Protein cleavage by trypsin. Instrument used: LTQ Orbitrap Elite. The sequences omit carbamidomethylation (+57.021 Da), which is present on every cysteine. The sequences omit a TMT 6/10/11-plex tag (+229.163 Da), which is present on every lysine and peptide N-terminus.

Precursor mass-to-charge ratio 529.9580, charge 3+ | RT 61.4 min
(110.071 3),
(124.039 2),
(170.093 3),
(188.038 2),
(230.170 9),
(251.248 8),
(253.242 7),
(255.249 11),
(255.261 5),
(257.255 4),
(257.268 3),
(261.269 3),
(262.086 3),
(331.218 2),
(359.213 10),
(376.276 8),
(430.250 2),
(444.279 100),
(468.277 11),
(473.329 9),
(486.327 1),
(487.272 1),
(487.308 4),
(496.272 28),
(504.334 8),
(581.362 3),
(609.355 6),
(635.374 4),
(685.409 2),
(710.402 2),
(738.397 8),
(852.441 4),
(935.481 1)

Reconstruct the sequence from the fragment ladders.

The neutral mass calculated from the precursor m/z 529.9580 and charge 3+ is 1586.852 Da.

y series, C-terminal residue first, counted from water plus a proton (19.018):
y1 376.276: +357.258 = K(+229.16)
y2 504.334: +128.058 = Q
y3 635.374: +131.040 = M
Step from the final y ion to the whole peptide (MH+): 952.49 = an unread stretch

b series, read from the N-terminus, beginning at a proton (1.007):
b1 359.213: +358.206 = E with the terminal +229.16
b2 496.272: +137.059 = H
b3 609.355: +113.083 = L/I
b4 738.397: +129.042 = E
b5 852.441: +114.044 = N

Given the precursor mass, the b ion at 852.441 and the y ion at 635.374 break bonds that are 101.05 apart: T

With a calculated mass of 1586.849 Da, EHLENTMQK is the matched peptide. The steps do not tell L from I, so the letters chosen there are not shown by the ladders.

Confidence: 0.99
Annotated peaks:
mz,ion
110.071,immonium H
230.170,whole tag
331.218,a1
359.213,b1
376.276,y1
468.277,a2
486.327,y2-18
487.308,y2-17
496.272,b2
504.334,y2
581.362,a3
609.355,b3
635.374,y3
710.402,a4
738.397,b4
852.441,b5
935.481,b6-18